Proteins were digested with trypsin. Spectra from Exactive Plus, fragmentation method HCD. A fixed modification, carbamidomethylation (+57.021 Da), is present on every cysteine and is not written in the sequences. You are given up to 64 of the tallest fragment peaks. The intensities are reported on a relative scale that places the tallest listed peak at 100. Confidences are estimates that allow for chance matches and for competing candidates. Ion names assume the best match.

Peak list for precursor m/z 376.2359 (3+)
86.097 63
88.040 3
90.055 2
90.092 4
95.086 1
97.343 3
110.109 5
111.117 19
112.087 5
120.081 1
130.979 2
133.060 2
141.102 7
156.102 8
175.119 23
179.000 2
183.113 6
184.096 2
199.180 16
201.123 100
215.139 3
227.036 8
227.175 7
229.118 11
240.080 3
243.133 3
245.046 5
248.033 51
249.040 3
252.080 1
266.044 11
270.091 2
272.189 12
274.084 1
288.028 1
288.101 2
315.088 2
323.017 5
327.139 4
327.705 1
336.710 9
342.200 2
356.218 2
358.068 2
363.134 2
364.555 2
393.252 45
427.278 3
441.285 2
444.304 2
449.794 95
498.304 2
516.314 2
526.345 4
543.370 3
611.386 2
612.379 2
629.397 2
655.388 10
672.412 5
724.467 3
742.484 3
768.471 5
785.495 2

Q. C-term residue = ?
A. Arginine (R)

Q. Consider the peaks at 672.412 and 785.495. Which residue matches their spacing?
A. gap=113.083; residue=leucine or isoleucine (L/I); residue mass=113.084

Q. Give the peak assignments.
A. y1 175.119, y3 444.304, y4 543.370, y4²⁺ 272.189, y5 672.412, y5²⁺ 336.710, y6 785.495, y6²⁺ 393.252, y7²⁺ 449.794, b2 229.118, b3 342.200, y3-NH3 427.278, y4-NH3 526.345, y5-NH3 655.388, y5-H2O²⁺ 327.705, y6-NH3 768.471, y7-NH3²⁺ 441.285, a1 88.040, a2 201.123, internal-II-CO 199.180, internal-LE-CO 215.139, internal-II 227.175, internal-LE 243.133, internal-ILE 356.218, internal-EVLR 498.304, L/I immonium 86.097, R-NH3 immonium 112.087

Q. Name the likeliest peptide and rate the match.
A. DIILEVLRR (99%)

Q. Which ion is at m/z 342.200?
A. m/z 342.200 is b3: the first 3 residues (DII), charge 1+.

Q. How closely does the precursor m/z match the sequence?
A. The computed m/z is 376.2363; the error is therefore -1.0 ppm.